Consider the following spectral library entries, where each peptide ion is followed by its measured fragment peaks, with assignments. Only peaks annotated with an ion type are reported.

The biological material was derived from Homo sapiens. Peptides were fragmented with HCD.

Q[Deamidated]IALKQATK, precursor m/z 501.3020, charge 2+
129.102,32% [y_1-H2O+] / 130.087,25% [y_1-NH3+] / 147.112,26% [y_1+] / 185.127,6% [IA internal] / 225.123,57% [b_2-H2O+] / 243.133,47% [b_2+] / 248.160,7% [y_2+] / 314.169,71% [b_3+]
319.198,9% [y_3+] / 380.240,43% [y_7++] / 429.243,15% [y_4-H2O+] / 436.779,30% [y_8++] / 441.279,11% [ALKQ internal] / 447.256,13% [y_4+] / 492.791,9% [precursor-NH3++] / 557.347,6% [y_5-H2O+]
575.352,60% [y_5+] / 688.434,91% [y_6+] / 759.471,100% [y_7+]
Assignment confidence: 99%